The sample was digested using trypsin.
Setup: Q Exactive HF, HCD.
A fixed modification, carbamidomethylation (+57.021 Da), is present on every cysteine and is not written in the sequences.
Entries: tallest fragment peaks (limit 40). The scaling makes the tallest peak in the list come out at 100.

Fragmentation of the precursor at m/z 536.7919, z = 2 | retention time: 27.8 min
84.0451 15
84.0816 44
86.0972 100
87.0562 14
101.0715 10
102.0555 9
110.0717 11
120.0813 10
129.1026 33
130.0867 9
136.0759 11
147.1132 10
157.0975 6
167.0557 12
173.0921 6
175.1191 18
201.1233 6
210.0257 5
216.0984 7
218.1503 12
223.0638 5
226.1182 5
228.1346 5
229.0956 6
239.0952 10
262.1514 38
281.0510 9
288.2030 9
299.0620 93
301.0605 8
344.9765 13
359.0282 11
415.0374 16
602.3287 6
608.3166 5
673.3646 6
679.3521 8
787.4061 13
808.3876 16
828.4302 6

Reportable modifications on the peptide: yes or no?
No modification to report.

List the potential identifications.
1. TAINADVAAAR	secure, 99%

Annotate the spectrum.
86.10: imm L/I
87.06: imm N
173.09: b2
175.12: y1
602.33: y6
673.36: y7
787.41: y8

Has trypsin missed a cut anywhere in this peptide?
No missed sites.

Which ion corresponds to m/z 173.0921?
The signal at m/z 173.0921 corresponds to b2, namely the first 2 residues (TA), charge 1+.

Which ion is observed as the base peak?
The identity of the m/z 86.0972 peak is imm L/I: the immonium ion of leucine or isoleucine.